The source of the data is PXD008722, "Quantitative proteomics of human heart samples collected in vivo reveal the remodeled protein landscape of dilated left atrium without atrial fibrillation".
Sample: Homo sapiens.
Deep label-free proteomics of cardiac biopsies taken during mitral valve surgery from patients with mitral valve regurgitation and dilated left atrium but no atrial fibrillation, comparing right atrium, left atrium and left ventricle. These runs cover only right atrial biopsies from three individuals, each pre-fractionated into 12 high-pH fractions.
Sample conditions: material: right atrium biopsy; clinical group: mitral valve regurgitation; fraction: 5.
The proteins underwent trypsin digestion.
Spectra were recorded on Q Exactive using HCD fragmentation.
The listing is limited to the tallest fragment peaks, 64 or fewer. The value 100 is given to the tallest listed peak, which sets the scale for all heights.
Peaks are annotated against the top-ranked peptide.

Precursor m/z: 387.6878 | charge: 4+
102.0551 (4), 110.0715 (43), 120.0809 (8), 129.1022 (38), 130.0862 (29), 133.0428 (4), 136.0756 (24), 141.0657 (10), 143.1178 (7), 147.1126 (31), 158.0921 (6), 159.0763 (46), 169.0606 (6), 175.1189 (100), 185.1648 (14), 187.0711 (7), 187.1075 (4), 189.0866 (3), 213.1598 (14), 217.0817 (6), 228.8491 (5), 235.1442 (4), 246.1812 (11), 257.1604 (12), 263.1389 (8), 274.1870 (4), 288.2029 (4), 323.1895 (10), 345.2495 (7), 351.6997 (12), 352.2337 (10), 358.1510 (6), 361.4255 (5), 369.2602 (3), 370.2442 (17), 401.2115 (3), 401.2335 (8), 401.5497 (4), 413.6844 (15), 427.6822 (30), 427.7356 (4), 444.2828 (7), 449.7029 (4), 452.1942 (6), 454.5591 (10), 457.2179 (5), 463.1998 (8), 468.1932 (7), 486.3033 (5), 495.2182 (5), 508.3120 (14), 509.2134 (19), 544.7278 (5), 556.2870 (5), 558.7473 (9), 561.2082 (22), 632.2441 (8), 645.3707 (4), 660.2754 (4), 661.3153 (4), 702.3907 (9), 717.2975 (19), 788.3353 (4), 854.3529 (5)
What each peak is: 147.1126 -> y1; 246.1812 -> y2; 345.2495 -> y3; 508.3120 -> y4; 645.3707 -> y5; 323.1895 -> y5²⁺; 702.3907 -> y6; 351.6997 -> y6²⁺; 401.2335 -> y7²⁺; 401.2115 -> y10³⁺; 454.5591 -> y11³⁺; 187.0711 -> b2; 632.2441 -> b5; 129.1022 -> y1-H2O; 130.0862 -> y1-NH3; 169.0606 -> b2-H2O; 159.0763 -> a2; 358.1510 -> int GHY; 457.2179 -> int VGHY; 561.2082 -> int C[Carbamidomethyl]RED; 102.0551 -> imm. E; 110.0715 -> imm. H; 133.0428 -> imm. C(cam); 136.0756 -> imm. Y; 401.5497 -> y10³⁺ iso1
ID: DAC[Carbamidomethyl]REDVGHYVVK
Probability: 99%
Chemical formula: C65H102N20O22S | Calculated monoisotopic mass: 1546.7198 Da | Bonds covered: 10 of 12 | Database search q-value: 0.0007 | Source protein: Titin (TTN, Q8WZ42) | Protein positions: 23136-23148 | Precursor neutral mass: 1546.722 Da